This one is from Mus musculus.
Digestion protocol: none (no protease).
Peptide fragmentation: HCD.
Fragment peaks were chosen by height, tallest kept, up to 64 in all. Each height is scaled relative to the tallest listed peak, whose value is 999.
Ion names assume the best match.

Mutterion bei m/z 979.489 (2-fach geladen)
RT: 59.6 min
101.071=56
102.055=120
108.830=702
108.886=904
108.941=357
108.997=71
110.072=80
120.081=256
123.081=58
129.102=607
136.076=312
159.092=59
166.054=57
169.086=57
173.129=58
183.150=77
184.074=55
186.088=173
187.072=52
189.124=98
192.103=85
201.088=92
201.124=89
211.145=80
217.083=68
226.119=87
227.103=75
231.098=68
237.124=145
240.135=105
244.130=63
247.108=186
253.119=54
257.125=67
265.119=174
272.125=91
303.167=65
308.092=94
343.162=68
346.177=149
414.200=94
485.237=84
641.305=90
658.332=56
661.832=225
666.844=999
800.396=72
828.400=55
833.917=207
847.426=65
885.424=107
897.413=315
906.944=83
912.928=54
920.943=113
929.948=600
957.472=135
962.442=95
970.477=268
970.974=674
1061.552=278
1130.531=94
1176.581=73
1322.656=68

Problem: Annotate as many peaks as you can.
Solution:
189.124 y2+
303.167 y3+
1061.552 y10+
1176.581 y11+
666.844 y12++
847.426 y15++
265.119 b2+
897.413 b7+
641.305 b10++
828.400 b14++
885.424 b15++
920.943 b16++
658.332 y12-NH3++
247.108 b2-H2O+
346.177 b3-H2O+
237.124 a2+
970.477 prec-H2O++
970.974 prec-NH3++
173.129 int(TV-CO)
186.088 int(AN)
201.124 int(TV)
257.125 int(ANA)
120.081 immonium F
136.076 immonium Y

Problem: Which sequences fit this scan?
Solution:
1. YTVFDRDNNRVGFANAV, probability 99%

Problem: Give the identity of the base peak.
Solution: m/z 666.844 is assigned as y12++, that is, the last 12 residues (RDNNRVGFANAV), charge 2+.